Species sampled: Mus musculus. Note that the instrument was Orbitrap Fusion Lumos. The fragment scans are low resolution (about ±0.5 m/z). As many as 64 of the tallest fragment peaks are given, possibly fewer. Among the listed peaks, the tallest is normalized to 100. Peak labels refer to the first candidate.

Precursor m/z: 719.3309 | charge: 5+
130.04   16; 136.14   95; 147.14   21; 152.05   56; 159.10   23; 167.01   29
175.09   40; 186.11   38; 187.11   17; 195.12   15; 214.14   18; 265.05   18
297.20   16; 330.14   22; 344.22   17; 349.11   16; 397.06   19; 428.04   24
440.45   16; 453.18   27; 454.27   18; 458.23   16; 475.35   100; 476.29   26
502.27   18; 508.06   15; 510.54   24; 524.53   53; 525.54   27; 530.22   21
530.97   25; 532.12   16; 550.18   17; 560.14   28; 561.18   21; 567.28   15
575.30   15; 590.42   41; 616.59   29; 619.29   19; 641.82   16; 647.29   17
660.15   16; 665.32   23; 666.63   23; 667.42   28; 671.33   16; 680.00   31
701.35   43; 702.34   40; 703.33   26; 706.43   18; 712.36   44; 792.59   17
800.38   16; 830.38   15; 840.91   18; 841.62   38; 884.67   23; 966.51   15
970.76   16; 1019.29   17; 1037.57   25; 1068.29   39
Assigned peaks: nothing assigned
Candidate: unknown
Precursor neutral mass: 3591.618 Da